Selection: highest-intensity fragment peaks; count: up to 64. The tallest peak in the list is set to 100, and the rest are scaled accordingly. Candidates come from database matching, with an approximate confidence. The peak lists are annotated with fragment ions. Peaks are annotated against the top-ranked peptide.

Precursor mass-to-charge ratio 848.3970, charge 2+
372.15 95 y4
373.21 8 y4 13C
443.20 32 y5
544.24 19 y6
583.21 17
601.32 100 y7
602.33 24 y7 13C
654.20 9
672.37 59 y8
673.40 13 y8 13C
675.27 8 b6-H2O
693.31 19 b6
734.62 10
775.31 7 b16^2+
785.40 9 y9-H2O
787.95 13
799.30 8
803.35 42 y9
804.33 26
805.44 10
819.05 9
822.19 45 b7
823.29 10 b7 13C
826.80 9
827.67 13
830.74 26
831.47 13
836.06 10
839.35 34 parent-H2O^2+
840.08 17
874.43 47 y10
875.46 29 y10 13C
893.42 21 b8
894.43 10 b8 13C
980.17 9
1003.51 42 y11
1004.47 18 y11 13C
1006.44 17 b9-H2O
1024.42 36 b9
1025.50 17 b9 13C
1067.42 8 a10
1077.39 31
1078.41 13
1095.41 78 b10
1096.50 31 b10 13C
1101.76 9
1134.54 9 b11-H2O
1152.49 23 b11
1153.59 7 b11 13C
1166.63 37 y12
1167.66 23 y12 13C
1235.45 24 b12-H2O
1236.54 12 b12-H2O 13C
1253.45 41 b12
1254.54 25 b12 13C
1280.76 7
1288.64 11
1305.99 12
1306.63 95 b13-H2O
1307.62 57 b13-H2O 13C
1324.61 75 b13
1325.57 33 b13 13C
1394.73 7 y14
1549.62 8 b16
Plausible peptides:
1) TAEDLYEAMAGTAPGAK, 99%
Modified residues: none; Molecular formula: C72H114N18O27S; Mass error: -1.6 ppm; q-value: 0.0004; Residues the ladder does not order: T1-E3, D4-L5, P14-A16

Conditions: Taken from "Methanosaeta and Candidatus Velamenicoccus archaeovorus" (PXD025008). Experimental condition: run type: fraction series; organism: Methanosaeta and Candidatus Velamenicoccus archaeovorus (enrichment culture); material: cells; medium: methanogenic medium with limonene as carbon source; fraction: gel slice 10. Proteins were proteolysed with trypsin. MS/MS on LTQ Orbitrap Velos, fragmentation by CID. Expect fragment mass errors of up to 0.5 m/z.